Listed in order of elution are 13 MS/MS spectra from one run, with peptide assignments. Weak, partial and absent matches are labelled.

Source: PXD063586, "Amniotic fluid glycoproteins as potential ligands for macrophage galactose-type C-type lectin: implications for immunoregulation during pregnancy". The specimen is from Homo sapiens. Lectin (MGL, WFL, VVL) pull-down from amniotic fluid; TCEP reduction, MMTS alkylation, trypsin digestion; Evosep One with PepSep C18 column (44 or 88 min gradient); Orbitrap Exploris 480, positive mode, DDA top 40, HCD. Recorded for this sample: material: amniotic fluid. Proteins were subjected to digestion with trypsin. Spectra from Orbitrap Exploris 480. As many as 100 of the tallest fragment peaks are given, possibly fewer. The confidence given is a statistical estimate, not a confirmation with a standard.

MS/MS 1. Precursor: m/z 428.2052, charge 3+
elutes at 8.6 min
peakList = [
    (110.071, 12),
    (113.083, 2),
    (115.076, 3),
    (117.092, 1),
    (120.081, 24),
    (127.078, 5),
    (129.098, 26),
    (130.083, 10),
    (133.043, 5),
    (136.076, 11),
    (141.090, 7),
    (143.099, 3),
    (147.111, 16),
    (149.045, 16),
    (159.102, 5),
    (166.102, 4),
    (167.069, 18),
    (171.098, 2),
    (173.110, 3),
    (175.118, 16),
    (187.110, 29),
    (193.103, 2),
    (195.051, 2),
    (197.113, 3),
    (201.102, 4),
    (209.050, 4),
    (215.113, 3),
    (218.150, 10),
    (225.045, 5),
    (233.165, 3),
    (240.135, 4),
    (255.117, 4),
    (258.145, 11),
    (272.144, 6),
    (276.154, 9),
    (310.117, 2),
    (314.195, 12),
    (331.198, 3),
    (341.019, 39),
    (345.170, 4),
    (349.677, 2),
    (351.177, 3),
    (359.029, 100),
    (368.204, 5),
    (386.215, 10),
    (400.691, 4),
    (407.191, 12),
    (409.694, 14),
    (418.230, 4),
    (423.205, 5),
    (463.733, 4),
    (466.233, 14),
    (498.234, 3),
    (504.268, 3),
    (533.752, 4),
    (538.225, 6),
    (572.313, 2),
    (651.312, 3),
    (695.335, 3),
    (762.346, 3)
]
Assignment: NNQIDH(cam)IDEK (about even, 40%) or something else (about even, 60%)
Annotation:
mz,ion
147.111,y1
110.071,immonium H
407.191,y6 2+
258.145,y2-H2O
276.154,y2
463.733,y7 2+
201.102,a2
504.268,y4
349.677,y5 2+

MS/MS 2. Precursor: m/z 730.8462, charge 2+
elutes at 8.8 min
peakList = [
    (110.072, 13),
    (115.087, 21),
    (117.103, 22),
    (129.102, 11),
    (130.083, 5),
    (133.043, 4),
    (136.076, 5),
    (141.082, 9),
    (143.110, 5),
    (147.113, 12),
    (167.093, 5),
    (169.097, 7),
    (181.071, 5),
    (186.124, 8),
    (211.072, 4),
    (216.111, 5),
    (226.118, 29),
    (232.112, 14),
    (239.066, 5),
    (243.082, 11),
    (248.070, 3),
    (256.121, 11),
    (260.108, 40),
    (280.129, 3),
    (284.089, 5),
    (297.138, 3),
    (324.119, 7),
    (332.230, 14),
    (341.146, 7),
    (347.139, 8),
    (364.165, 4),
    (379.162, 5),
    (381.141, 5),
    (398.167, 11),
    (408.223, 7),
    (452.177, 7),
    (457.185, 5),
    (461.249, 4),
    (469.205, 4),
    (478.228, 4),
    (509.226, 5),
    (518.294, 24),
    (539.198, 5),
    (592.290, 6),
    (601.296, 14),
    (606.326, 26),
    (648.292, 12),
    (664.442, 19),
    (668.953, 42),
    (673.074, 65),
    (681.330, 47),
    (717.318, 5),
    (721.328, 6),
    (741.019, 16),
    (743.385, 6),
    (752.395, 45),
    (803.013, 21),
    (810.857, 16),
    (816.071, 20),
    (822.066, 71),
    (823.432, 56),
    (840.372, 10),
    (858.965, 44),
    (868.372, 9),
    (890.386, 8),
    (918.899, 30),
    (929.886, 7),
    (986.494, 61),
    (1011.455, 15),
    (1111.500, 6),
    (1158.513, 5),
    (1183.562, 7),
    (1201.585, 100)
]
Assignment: VC(cam)SQYAAYGEK(cam)K (more likely than not, 75%) or something else (less likely, 25%)
Annotation:
mz,ion
1201.585,y10
986.494,y8
823.432,y7
752.395,y6
260.108,b2
518.294,y4
332.230,y2
601.296,y10 2+
232.112,a2
147.113,y1
129.102,y1-H2O
347.139,b3
592.290,y10-H2O 2+
457.185,b4-H2O
379.162,int. SQY
136.076,immonium Y
133.043,immonium C(cam)

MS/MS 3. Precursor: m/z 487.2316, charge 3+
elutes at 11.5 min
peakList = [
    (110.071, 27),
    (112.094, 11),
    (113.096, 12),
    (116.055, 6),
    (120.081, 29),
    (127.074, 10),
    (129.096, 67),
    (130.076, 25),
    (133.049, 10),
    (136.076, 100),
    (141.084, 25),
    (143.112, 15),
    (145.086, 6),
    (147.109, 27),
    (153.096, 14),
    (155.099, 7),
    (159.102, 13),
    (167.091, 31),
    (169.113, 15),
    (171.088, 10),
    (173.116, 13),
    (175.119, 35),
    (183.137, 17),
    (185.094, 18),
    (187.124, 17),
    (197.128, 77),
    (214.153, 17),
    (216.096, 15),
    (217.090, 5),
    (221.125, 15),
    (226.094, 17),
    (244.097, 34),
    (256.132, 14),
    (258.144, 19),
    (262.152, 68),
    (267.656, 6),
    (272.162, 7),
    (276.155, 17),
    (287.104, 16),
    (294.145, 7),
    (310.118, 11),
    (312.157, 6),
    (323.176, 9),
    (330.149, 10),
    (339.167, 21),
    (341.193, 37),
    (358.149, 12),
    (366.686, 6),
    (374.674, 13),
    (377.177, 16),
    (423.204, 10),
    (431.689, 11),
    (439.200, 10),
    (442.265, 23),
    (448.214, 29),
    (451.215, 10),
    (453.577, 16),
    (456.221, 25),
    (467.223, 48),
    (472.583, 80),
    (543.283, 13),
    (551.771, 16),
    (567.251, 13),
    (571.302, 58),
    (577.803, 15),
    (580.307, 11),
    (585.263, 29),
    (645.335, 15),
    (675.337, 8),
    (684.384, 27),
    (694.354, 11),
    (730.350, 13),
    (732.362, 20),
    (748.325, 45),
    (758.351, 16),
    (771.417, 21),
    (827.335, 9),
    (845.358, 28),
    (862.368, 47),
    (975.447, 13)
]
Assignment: QLNEINYEDH(cam)K (more likely than not, 65%) or QLNEINYEDHK(cam) (less likely, 10%) or something else (less likely, 25%)
The doubt is over which residue is modified.
Annotation under the best match:
mz,ion
136.076,immonium Y
467.223,b4-H2O
862.368,y6
748.325,y5
341.193,y2
585.263,y4
110.071,immonium H
456.221,y3
339.167,b3-NH3
214.153,a2
567.251,y4-H2O
975.447,y7
580.307,b5-H2O
694.354,b6-H2O
431.689,y6 2+

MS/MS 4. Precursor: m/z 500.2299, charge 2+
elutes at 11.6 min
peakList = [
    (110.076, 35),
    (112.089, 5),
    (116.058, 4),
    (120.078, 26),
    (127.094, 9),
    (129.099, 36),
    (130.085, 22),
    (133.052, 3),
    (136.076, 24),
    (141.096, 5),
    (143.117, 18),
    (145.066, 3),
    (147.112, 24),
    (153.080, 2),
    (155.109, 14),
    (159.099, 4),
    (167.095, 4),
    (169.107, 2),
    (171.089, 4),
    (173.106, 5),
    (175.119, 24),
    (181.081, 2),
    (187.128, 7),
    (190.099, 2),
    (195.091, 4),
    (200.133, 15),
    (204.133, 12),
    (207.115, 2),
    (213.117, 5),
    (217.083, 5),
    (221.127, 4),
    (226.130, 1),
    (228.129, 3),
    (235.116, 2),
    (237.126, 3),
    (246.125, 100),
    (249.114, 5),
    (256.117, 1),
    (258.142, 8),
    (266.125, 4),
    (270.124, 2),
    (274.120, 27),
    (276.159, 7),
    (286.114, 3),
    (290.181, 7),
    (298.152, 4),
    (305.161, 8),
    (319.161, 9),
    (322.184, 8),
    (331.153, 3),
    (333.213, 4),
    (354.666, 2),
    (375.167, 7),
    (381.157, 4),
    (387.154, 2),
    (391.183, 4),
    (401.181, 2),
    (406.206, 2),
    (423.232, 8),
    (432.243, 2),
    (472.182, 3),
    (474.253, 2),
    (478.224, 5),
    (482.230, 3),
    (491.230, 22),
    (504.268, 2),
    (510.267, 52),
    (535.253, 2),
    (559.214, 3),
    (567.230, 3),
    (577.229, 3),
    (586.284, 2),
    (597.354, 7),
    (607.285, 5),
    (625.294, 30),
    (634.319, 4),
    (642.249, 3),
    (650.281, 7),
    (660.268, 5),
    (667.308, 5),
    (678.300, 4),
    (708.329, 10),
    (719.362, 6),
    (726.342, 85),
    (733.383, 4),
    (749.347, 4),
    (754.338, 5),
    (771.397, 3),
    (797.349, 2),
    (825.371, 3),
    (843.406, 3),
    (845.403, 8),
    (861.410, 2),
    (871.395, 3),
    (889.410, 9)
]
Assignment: not identified

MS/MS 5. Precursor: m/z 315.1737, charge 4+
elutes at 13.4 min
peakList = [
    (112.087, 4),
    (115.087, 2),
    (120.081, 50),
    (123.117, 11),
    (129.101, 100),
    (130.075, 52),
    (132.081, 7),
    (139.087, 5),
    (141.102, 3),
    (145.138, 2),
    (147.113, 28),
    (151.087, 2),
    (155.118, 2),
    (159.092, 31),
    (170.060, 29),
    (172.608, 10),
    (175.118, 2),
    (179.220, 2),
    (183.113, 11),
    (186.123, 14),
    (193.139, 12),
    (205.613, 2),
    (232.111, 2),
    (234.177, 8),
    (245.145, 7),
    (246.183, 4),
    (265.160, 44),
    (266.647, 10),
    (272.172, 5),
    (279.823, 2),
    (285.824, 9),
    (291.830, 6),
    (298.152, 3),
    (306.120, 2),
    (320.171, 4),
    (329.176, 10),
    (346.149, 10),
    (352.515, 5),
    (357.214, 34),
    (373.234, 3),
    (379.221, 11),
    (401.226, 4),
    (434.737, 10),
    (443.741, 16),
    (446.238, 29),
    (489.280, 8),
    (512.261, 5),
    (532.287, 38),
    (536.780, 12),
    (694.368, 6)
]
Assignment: GKWERPFE(-h2o)VK (more likely than not, 80%) or GKWE(-h2o)RPFEVK (less likely, 5%) or something else (less likely, 15%)
The doubt is over which residue is modified.
Protein: Alpha-1-antitrypsin (SERPINA1, P01009)
Annotation under the best match:
mz,ion
129.101,y1-H2O
120.081,immonium F
357.214,y3
159.092,immonium W
147.113,y1
443.741,y7 2+
186.123,b2
536.780,y8 2+
379.221,y6 2+
329.176,b5 2+
434.737,y7-H2O 2+
512.261,int. RPFE(-h2o)
112.087,immonium R-NH3
401.226,int. RPF
320.171,b5-H2O 2+
246.183,y2

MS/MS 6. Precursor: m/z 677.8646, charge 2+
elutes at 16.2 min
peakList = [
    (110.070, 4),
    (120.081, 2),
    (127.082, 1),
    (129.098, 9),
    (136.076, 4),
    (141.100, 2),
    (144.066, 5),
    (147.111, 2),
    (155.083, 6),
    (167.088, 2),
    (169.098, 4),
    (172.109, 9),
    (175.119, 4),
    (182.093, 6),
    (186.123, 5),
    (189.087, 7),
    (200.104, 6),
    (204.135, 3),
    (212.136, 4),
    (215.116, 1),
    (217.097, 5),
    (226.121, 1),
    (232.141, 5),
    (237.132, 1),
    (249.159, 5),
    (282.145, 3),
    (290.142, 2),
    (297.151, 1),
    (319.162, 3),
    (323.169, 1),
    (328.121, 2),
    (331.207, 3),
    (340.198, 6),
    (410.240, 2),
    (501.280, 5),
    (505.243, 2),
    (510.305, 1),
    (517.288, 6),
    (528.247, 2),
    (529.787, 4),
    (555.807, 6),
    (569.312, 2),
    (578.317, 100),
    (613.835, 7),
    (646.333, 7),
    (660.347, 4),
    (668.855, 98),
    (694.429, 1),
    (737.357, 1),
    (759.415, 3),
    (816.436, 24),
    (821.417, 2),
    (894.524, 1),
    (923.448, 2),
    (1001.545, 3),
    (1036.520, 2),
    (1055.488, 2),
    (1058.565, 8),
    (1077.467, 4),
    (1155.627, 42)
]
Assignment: QAPGK(cam)GLEWVGR (highly likely, 90%)
Formula: C60H95N19O17; Mass error: -0.5 ppm; Matched intensity: 77%
Annotation:
mz,ion
578.317,y10 2+
668.855,prec-H2O 2+
1155.627,y10
816.436,y7
172.109,a2
1058.565,y9
646.333,y5
613.835,y11 2+
200.104,b2
340.198,int. PGK(cam)
517.288,y4
182.093,b2-H2O
232.141,y2
501.280,y8 2+
175.119,y1
529.787,y9 2+
169.098,int. AP
759.415,y6
1001.545,y8
331.207,y3
569.312,y10-H2O 2+
821.417,b8-NH3
226.121,int. APG
215.116,y2-NH3
510.305,int. PGK(cam)GL

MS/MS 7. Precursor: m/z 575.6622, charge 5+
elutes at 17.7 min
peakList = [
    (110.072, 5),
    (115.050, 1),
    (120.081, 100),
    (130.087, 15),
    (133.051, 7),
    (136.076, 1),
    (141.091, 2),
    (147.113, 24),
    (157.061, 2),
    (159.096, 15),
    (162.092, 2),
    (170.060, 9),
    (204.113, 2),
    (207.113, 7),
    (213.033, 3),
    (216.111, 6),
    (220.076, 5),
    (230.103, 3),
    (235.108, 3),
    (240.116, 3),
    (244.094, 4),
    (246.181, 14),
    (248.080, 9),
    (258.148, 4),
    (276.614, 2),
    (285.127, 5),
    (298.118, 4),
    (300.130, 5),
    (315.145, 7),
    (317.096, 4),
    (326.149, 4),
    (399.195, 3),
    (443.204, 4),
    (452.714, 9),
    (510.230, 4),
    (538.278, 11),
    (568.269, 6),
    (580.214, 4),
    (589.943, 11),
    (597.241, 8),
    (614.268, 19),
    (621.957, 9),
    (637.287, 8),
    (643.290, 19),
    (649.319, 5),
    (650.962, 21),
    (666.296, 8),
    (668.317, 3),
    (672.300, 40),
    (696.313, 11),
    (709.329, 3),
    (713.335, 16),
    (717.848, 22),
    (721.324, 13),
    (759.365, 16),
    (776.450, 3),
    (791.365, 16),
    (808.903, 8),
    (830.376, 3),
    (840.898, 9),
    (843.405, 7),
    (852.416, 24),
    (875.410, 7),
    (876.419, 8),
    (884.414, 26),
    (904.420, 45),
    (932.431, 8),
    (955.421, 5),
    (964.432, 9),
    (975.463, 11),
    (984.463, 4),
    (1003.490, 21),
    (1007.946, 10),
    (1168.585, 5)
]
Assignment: WQQGNVFSC(cam)SVM(ox)HEALHNH(cam)YTQK (about even, 55%) or WQQGNVFSC(cam)SVM(ox)HEALH(cam)NHYTQK (less likely, 15%) or something else (less likely, 30%)
The doubt is over which residue is modified.
Annotation under the best match:
mz,ion
120.081,immonium F
672.300,y16 3+
884.414,y14 2+
852.416,y14-CH4SO 2+
147.113,y1
717.848,y11 2+
643.290,y15 3+
614.268,b5
713.335,b6
791.365,y12 2+
759.365,y12-CH4SO 2+
130.087,y1-NH3
721.324,y17 3+
696.313,b6-NH3
589.943,y14 3+
1007.946,y16 2+
964.432,y15 2+
840.898,y13 2+
597.241,b5-NH3
932.431,y15-CH4SO 2+
808.903,y13-CH4SO 2+
315.145,b2
207.113,int. FS-CO
875.410,y14-H2O 2+
649.319,y10 2+
300.130,int. QGN
110.072,immonium H
955.421,y15-H2O 2+
1168.585,y9
984.463,y7
298.118,b2-NH3
258.148,y2-NH3
443.204,b3
235.108,int. FS
709.329,y11-NH3 2+
830.376,y6-NH3
136.076,immonium Y

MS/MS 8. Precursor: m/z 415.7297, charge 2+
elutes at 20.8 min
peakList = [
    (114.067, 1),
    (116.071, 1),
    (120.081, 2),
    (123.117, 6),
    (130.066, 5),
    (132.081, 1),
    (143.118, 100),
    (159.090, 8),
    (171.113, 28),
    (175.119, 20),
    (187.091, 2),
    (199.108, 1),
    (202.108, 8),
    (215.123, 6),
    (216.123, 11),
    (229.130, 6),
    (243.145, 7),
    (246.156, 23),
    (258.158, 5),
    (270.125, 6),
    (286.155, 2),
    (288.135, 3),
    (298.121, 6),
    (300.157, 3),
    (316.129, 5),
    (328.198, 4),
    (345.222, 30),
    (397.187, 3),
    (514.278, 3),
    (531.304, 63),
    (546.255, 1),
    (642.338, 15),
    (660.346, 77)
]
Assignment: GLEWVGR(me) (about even, 55%) or GLEWIGR (less likely, 15%) or something else (less likely, 30%)
The evidence is split between these peptides.
Annotation under the best match:
mz,ion
143.118,a2
660.346,y5
531.304,y4
345.222,y3
171.113,b2
246.156,y2
642.338,y5-H2O
159.090,immonium W
298.121,int. EW-H2O
229.130,y2-NH3
316.129,int. EW
258.158,int. WV-CO
328.198,y3-NH3
288.135,int. EW-CO
300.157,b3
514.278,y4-NH3
286.155,int. WV

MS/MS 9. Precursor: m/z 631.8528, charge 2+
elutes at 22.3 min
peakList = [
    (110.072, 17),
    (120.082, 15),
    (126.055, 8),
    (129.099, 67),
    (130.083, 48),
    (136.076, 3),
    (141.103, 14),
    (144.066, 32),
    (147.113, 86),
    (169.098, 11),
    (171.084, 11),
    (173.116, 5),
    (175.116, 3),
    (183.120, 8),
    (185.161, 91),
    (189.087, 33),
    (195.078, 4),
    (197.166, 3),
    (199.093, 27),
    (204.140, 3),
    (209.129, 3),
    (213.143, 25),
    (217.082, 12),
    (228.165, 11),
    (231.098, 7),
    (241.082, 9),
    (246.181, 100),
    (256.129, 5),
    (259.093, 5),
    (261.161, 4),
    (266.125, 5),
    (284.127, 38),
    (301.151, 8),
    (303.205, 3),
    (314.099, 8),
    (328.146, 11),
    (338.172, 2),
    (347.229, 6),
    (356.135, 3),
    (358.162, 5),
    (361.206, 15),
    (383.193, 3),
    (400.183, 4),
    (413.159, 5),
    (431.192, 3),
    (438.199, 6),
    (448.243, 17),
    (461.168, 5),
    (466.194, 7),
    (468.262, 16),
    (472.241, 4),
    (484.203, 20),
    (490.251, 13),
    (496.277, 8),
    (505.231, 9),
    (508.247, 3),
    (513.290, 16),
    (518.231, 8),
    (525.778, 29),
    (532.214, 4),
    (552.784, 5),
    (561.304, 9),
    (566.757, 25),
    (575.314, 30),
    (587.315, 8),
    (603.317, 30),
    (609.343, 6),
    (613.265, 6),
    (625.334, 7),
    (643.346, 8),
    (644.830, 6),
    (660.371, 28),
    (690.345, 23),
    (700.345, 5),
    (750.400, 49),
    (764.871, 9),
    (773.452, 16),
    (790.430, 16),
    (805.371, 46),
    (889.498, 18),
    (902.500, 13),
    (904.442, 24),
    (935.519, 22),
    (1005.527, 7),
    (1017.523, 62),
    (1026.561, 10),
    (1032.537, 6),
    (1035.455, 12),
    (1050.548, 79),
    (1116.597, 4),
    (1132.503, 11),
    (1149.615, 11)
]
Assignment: LVDK(cam)FLEDVK (more likely than not, 75%) or something else (less likely, 25%)
Annotation:
mz,ion
246.181,y2
147.113,y1
1050.548,y8
1017.523,b8
750.400,y6
575.314,y9 2+
525.778,y8 2+
660.371,b5
935.519,y7
468.262,y7 2+
773.452,b6
361.206,y3
120.082,immonium F
490.251,y4
902.500,b7
1149.615,y9
561.304,int. DK(cam)FL
505.231,int. FLED
496.277,b4-NH3
643.346,b5-NH3
1032.537,y8-H2O
358.162,int. LED
472.241,y4-H2O
1116.597,b9

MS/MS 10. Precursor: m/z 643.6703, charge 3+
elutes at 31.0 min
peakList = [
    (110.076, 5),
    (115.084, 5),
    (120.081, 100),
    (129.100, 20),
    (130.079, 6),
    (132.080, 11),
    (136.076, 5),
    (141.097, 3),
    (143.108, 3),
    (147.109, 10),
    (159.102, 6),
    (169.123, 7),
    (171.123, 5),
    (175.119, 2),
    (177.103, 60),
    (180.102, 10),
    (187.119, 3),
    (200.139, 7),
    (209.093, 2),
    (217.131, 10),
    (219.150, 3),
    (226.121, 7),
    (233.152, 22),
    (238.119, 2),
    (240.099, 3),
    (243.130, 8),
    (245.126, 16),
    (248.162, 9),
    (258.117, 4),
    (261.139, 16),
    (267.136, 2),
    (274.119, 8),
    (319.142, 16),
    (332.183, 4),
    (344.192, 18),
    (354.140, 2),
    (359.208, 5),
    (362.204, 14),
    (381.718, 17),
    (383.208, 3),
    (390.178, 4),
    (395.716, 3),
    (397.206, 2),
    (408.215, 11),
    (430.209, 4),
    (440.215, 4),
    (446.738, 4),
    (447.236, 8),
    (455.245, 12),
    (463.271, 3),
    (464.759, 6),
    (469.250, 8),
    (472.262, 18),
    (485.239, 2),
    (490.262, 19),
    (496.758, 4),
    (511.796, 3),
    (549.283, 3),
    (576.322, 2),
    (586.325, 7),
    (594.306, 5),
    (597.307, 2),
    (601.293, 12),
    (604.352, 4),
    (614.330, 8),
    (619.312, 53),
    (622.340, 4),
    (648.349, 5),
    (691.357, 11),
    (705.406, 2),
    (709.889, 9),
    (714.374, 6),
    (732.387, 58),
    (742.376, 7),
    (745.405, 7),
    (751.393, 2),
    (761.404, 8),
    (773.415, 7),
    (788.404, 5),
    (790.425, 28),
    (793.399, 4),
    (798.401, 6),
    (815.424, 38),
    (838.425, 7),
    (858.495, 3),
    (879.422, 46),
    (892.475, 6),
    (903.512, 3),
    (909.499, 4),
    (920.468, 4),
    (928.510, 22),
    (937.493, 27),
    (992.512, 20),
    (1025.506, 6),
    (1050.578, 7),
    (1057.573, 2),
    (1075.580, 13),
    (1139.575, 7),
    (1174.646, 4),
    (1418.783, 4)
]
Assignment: (cam)-FNKPFVFLM(ox)IEQNTK (about even, 50%) or FNK(cam)PFVFLM(ox)IEQNTK (less likely, 10%) or something else (about even, 40%)
The doubt is over which residue is modified.
Annotation under the best match:
mz,ion
120.081,immonium F
177.103,a1
732.387,y6
879.422,y7
815.424,y7-CH4SO
790.425,b6
937.493,b7
928.510,y8-CH4SO
992.512,y8
490.262,y4
344.192,y3-H2O
319.142,b2
362.204,y3
1075.580,y9-CH4SO
601.293,y5-H2O
408.215,y7-CH4SO 2+
691.357,b5
248.162,y2
447.236,b3
469.250,b7 2+
1050.578,b8
1139.575,y9
714.374,y6-H2O
464.759,y8-CH4SO 2+
440.215,y7 2+
920.468,b7-NH3
430.209,b3-NH3
496.758,y8 2+
622.340,prec-CH4SO 3+
1174.646,y10-CH4SO
909.499,a7
604.352,int. PFVFL
395.716,b6 2+
485.239,int. IEQN

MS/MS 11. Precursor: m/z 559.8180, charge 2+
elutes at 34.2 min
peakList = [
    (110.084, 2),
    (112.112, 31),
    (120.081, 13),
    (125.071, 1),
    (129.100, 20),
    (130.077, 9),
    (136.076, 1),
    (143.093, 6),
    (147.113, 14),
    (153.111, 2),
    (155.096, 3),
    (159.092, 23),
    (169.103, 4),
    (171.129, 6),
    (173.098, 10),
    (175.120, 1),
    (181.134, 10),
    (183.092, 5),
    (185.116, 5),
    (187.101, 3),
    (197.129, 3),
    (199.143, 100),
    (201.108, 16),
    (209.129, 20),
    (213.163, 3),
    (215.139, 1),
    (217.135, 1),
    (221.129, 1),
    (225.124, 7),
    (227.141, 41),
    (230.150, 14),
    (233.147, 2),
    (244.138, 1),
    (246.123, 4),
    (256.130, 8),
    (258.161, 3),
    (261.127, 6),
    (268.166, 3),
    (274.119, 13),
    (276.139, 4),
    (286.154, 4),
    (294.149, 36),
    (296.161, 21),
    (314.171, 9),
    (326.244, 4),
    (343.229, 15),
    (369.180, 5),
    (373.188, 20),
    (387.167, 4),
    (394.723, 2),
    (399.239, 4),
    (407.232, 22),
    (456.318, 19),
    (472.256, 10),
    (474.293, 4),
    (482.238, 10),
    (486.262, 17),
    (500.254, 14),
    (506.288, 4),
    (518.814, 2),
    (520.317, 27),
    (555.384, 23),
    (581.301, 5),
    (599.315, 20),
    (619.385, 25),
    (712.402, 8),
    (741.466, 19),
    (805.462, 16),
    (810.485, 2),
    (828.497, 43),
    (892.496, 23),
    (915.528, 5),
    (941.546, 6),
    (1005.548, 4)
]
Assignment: (+26)-LSSWVLLM(ox)K (highly likely, 85%) or something else (less likely, 15%)
Mass error: +0.8 ppm; Matched intensity: 75%; Protein: Alpha-1-antitrypsin (SERPINA1, P01009)
Annotation:
mz,ion
199.143,a2
828.497,y7-CH4SO
227.141,b2
294.149,y2
112.112,a1
520.317,y4
619.385,y5
555.384,y5-CH4SO
892.496,y7
159.092,immonium W
407.232,y3
296.161,b3-H2O
373.188,int. SWV
599.315,b5
209.129,b2-H2O
741.466,y6-CH4SO
456.318,y4-CH4SO
805.462,y6
500.254,b4
230.150,y2-CH4SO
147.113,y1
274.119,int. SW
472.256,a4
482.238,b4-H2O
314.171,b3
712.402,b6
261.127,int. LM(ox)
915.528,y8-CH4SO
276.139,y2-H2O
399.239,int. WVL
326.244,int. VLL
246.123,int. SW-CO
286.154,int. WV
258.161,int. WV-CO
394.723,y6-NH3 2+

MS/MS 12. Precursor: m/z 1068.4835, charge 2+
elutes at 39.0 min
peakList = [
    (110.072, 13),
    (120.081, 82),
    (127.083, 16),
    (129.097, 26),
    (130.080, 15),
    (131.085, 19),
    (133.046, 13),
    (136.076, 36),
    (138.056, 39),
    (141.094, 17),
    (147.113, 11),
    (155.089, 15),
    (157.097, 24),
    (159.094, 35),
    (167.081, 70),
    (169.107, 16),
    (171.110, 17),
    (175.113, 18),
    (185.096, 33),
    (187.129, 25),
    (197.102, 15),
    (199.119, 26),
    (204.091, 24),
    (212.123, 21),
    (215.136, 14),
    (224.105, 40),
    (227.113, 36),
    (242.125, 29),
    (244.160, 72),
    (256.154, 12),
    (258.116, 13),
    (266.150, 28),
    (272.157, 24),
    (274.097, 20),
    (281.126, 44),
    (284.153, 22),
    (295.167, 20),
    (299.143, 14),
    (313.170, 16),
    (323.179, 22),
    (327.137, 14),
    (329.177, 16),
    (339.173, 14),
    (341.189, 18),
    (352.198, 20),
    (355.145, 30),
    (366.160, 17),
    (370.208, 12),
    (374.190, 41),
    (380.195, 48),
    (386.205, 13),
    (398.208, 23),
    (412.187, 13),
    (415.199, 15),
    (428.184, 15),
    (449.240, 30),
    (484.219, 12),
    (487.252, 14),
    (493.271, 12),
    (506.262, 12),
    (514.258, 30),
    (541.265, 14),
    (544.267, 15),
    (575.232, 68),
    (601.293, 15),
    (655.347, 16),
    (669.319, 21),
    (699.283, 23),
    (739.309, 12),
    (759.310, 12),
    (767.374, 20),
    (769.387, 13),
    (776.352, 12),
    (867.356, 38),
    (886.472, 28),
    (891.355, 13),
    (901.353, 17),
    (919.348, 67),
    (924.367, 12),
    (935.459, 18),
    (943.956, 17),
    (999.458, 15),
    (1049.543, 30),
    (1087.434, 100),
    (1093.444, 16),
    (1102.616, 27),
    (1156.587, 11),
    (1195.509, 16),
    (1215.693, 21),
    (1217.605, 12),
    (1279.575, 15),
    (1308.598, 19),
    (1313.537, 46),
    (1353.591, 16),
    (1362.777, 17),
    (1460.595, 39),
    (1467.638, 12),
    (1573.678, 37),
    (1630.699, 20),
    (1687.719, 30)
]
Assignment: YGPPC(cam)PSC(cam)PAPEFLGGPSVF (almost certain, 99%)
Formula: C98H138N22O28S2; Mass error: +1.5 ppm; Matched intensity: 30%; Protein: Immunoglobulin heavy constant gamma 4 (IGHG4, P01861)
Annotation:
mz,ion
1087.434,b10
120.081,immonium F
575.232,b5
919.348,b8
1313.537,b12
1460.595,b13
1573.678,b14
136.076,immonium Y
1049.543,y10
1687.719,b16
355.145,int. PPC(cam)
449.240,y4
266.150,int. PAP
1630.699,b15
655.347,int. PAPEFL
415.199,b4
487.252,int. PEFL
891.355,a8
759.310,b7
1217.605,y12
506.262,y5

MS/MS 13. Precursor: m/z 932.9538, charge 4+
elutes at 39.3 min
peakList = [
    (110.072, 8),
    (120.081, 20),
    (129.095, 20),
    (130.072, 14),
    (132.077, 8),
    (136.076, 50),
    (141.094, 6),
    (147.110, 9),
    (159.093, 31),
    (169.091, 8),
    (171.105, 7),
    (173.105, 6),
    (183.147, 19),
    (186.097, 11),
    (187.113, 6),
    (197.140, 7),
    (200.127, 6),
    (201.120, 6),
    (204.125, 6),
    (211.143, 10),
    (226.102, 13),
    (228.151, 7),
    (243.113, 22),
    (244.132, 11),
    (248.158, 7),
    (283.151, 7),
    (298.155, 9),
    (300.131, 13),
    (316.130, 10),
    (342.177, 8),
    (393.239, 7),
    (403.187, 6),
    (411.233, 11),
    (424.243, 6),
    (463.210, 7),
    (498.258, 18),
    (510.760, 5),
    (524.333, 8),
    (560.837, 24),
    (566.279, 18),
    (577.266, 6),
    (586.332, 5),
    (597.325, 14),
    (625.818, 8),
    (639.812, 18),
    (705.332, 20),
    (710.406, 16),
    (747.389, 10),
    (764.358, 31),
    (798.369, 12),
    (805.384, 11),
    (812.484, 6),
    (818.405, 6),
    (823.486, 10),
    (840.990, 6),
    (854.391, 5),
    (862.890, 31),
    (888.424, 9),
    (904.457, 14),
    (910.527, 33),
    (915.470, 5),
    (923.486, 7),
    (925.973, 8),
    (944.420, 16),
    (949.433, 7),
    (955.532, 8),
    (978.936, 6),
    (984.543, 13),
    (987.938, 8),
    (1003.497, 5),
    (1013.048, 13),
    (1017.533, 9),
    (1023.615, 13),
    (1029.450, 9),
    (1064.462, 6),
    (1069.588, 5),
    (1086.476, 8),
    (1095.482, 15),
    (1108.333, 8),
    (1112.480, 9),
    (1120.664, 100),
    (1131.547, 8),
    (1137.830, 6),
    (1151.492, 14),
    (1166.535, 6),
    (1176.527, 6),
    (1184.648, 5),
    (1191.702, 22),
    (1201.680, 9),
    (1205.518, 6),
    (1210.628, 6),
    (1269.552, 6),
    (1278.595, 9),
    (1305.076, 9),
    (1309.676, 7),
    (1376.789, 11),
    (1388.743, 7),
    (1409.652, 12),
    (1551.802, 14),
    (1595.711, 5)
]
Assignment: KDPK(cam)EYANQFMWEYSTNYGQAPLSLLVSYTK (about even, 45%) or KDPKE(cam)YANQFMWEYSTNYGQAPLSLLVSYTK (less likely, 10%) or K(cam)DPKEYANQFMWEYSTNYGQAPLSLLVSYTK (less likely, 10%) or something else (less likely, 35%)
The doubt is over which residue is modified.
Annotation under the best match:
mz,ion
1120.664,y10
136.076,immonium Y
910.527,y8
159.093,immonium W
862.890,b13 2+
560.837,y10 2+
1191.702,y11
705.332,b11 2+
120.081,immonium F
183.147,int. PL-CO
639.812,b10 2+
566.279,b9 2+
498.258,y4
710.406,y6
944.420,b14 2+
1095.482,b17 2+
597.325,y5
1023.615,y9
1409.652,b11
798.369,b12 2+
1376.789,y13
244.132,b2
316.130,int. WE
823.486,y7
211.143,int. PL
1029.450,b16-H2O 2+
1305.076,b21 2+
1278.595,b10
987.938,b15 2+
1086.476,b17-H2O 2+
1131.547,b9
248.158,y2
1269.552,b20 2+
818.405,b6
1205.518,b19 2+
978.936,b15-H2O 2+
1595.711,b12
1003.497,b8
854.391,b13-NH3 2+